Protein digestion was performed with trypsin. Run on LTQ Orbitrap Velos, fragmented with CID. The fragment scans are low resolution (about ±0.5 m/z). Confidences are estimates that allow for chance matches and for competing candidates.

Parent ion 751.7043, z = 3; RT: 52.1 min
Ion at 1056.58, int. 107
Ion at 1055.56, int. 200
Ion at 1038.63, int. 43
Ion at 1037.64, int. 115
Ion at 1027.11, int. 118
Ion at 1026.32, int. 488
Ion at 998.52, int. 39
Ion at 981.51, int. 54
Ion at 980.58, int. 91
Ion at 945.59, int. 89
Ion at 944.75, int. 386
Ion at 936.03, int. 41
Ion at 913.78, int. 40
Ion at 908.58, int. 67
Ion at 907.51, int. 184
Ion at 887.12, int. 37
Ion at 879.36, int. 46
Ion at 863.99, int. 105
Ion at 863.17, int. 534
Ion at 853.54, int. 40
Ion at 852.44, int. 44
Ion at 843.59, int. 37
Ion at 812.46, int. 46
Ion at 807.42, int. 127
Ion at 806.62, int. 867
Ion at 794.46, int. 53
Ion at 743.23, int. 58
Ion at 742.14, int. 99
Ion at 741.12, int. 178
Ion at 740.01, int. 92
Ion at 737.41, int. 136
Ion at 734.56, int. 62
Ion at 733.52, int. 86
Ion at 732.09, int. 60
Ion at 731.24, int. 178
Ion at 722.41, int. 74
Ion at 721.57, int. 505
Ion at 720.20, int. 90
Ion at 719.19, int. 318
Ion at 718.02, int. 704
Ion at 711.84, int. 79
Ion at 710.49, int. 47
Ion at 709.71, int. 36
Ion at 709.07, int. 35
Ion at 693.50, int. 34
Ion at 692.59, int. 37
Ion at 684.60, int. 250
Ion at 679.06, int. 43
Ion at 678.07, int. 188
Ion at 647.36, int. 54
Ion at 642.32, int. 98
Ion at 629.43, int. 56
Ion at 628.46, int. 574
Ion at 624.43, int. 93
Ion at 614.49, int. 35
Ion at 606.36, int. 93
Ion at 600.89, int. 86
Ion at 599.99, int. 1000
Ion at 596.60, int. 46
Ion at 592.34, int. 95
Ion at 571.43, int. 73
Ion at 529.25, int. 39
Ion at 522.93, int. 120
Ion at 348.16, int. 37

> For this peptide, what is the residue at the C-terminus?
R = arginine.

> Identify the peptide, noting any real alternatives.
TTYYLLGSVGGPHPYPEM(+15.99)VR
Confidence: very strong, 99%
Close rivals: none found

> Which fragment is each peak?
599.99	y10++
806.62	y15++
718.02	y19+++
628.46	y11++
863.17	y16++
721.57	y13++
1026.32	y18++
944.75	y17++
684.60	y18+++
1055.56	b10+
678.07	y12++
907.51	y7+
737.41	b6-H2O+
522.93	y8++
1037.64	b10-H2O+
1056.58	b10+ isotope
642.32	b5+
980.58	b9-H2O+
908.58	y7+ isotope
981.51	b9-H2O+ isotope
647.36	y5+
794.46	b7-H2O+
812.46	b7+
852.44	b16++
1038.63	b10-H2O+ isotope
998.52	b9+
529.25	b4+
348.16	b3-H2O+

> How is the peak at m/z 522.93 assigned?
It is y8++ at m/z 522.93: the last 8 residues (HPYPEMVR), charge 2+.

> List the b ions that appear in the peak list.
b4, b5, b7, b9, b10 and b16.

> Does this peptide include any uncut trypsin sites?
No missed cleavages.

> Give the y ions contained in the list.
y5, y7, y8, y10, y11, y12, y13, y15, y16, y17, y18 and y19.